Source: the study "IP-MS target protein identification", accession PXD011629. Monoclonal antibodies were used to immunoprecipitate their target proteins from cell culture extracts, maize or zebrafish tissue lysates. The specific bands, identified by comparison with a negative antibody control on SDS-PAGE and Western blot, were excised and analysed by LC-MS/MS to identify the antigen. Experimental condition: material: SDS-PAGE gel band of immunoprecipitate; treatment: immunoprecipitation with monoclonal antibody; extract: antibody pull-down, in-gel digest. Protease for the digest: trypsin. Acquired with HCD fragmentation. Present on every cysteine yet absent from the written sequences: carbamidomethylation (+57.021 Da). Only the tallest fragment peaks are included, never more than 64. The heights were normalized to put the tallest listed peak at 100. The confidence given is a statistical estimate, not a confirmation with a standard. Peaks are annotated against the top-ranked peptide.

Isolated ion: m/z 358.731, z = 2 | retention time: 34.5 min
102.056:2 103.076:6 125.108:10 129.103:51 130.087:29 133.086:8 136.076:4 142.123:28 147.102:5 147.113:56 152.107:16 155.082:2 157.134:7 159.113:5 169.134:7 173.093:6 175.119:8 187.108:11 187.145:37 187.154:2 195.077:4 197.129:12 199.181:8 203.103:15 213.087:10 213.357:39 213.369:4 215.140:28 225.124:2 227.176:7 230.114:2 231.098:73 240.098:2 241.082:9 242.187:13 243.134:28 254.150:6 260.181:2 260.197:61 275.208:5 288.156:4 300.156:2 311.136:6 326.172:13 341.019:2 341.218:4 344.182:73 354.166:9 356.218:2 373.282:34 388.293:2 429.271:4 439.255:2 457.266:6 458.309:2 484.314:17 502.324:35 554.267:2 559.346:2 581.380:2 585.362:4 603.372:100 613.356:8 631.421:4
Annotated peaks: none made
Suggested sequence: no reliable match
Observed mass: 715.447 Da